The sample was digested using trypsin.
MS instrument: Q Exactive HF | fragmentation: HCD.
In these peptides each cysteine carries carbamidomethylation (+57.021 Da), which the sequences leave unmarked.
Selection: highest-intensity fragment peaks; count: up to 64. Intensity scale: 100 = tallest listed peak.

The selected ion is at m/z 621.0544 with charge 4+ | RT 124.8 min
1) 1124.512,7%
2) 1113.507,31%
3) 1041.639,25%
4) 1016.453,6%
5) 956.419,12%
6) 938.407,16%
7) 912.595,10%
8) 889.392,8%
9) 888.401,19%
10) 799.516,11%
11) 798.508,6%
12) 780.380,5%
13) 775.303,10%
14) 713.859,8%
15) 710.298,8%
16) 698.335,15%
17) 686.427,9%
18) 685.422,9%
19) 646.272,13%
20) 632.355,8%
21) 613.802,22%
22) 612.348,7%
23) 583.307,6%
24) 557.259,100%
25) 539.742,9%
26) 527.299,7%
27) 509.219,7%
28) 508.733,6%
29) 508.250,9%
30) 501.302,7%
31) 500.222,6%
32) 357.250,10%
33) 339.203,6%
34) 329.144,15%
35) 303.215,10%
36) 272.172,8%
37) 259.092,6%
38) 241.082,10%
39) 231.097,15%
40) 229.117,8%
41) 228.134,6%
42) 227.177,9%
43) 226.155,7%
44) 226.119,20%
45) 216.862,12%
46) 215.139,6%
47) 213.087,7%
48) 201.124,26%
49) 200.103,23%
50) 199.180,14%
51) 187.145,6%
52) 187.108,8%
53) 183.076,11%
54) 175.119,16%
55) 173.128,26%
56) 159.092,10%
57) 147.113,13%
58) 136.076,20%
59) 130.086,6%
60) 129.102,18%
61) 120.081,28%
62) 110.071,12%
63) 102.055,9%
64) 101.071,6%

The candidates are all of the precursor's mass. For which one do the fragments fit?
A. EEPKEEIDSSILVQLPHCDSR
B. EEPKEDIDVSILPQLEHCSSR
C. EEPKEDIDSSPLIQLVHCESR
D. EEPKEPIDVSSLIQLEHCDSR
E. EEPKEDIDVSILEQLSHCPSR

The answer is B, EEPKEDIDVSILPQLEHCSSR. Ion types: b and y; matched: 2 for A, 13 for B, 3 for C, 2 for D and 7 for E.

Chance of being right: 99%
Peaks accounted for: [(101.07, "Q immonium"), (102.06, "a1"), (110.07, "H immonium"), (173.13, "SI-CO internal"), (175.12, "y1"), (187.11, "VS internal"), (199.18, "IL-CO internal"), (201.12, "SI internal"), (226.12, "PQ internal"), (226.16, "PK internal"), (227.18, "IL internal"), (229.12, "DI internal"), (231.10, "a2"), (241.08, "b2-H2O"), (259.09, "b2"), (339.20, "LPQ internal"), (500.22, "y8-NH3²⁺"), (508.25, "QLEH internal"), (508.73, "y8²⁺"), (509.22, "y4"), (557.26, "y9²⁺"), (583.31, "PKEDI internal"), (613.80, "y10²⁺"), (646.27, "y5"), (698.34, "PKEDID internal"), (710.30, "b6-H2O"), (713.86, "y12²⁺"), (775.30, "y6"), (888.40, "y7"), (938.41, "b8-H2O"), (956.42, "b8"), (1016.45, "y8"), (1113.51, "y9"), (1124.51, "b10-H2O")]
Likely co-fragmented peptide: AQEILSQLPIK, 2+, precursor 620.37. Ions: y1 147.11, b2 200.10, b3 329.14, y3 357.25, y6 685.42, y7 798.51